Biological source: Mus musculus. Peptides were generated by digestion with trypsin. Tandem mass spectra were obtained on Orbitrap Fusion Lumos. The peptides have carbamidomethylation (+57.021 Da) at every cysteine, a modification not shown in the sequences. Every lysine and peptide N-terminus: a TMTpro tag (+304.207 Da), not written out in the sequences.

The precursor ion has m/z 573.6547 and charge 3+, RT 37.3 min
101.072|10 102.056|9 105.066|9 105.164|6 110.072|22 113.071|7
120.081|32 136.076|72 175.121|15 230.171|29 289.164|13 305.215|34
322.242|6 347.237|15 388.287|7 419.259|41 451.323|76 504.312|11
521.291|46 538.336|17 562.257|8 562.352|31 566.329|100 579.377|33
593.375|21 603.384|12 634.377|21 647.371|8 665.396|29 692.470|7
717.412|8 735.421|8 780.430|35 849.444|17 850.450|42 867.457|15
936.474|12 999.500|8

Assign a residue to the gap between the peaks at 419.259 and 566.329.
They sit 147.070 apart, and that matches phenylalanine (F) (residue mass 147.068).

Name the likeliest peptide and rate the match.
NFVDSCLQK [99%]

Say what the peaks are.
Imm-Q	101.072
Imm-F	120.081
tag ion	305.215
b1	419.259
y1	451.323
a2	538.336
y2-17	562.352
b2	566.329
y2	579.377
b3	665.396
y3	692.470
b4	780.430
b5-18	849.444
b5	867.457

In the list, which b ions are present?
b1, b2, b3, b4 and b5.

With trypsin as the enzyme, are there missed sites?
None present.